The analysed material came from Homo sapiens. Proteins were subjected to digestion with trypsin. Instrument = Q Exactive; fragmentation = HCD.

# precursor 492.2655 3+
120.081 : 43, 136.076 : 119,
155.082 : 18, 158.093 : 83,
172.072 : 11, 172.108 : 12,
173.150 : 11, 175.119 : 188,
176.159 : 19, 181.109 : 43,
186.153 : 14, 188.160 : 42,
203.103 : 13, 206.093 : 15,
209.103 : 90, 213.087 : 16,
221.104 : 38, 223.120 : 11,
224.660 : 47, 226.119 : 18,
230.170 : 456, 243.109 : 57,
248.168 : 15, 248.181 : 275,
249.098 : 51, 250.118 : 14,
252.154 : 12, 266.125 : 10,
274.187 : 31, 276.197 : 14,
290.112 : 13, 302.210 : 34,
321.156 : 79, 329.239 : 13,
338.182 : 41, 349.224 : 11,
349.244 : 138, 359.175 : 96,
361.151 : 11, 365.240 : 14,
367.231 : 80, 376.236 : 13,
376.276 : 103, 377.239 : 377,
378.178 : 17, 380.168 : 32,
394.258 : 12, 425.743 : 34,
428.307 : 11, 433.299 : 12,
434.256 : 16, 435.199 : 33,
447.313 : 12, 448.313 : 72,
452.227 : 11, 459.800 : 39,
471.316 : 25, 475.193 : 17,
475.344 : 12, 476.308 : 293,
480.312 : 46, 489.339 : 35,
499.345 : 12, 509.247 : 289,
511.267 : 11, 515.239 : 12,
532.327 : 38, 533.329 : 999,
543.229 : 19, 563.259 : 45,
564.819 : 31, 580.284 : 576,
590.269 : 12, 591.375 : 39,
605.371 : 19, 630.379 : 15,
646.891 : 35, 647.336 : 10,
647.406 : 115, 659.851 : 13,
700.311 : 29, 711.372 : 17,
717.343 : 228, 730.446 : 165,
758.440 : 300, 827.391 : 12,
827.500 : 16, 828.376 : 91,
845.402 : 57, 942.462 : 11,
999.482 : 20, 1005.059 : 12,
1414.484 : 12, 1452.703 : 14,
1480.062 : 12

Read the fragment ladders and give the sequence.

A precursor at m/z 492.2655 with charge 3+ means a neutral mass of 1473.775 Da.

y series, reading in from the C-terminus, initial value water plus a proton (19.018):
y1 175.119: +156.101 = R
y2 338.182: +163.063 = Y
y3 452.227: +114.045 = N
y4 509.247: +57.020 = G
y5 580.284: +71.037 = A
y6 717.343: +137.059 = H
y7 845.402: +128.059 = Q
y8 942.462: +97.060 = P
y9 999.482: +57.020 = G
Whole peptide (MH+) minus the last y ion: 475.30 = a gap (could be F + V, after taking off the terminal +229.16, in either order)

b ions read from the N-terminal end; the starting point is a proton (1.007):
b1 377.239: +376.232 = F with the terminal +229.16
b2 476.308: +99.069 = V
b3 533.329: +57.021 = G
b4 630.379: +97.050 = P
b5 758.440: +128.061 = Q

The matched peptide reads [TMT6plex]-FVGPQHAGNYR and has a calculated mass of 1473.768 Da.

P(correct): 99%
Peak identities: 120.081 (Imm-F), 136.076 (Imm-Y), 155.082 (internal GP), 158.093 (y1-NH3), 172.072 (internal GN), 175.119 (y1), 181.109 (internal HA-CO), 209.103 (internal HA), 226.119 (internal PQ), 230.170 (cleaved tag), 243.109 (internal AGN), 266.125 (internal QH), 321.156 (y2-NH3), 338.182 (y2), 349.244 (a1), 359.175 (y6(2+)), 377.239 (b1), 380.168 (internal HAGN), 435.199 (y3-NH3), 448.313 (a2), 452.227 (y3), 476.308 (b2), 509.247 (y4), 533.329 (b3), 563.259 (y5-NH3), 580.284 (y5), 630.379 (b4), 700.311 (y6-NH3), 717.343 (y6), 730.446 (a5), 758.440 (b5), 828.376 (y7-NH3), 845.402 (y7), 942.462 (y8), 999.482 (y9)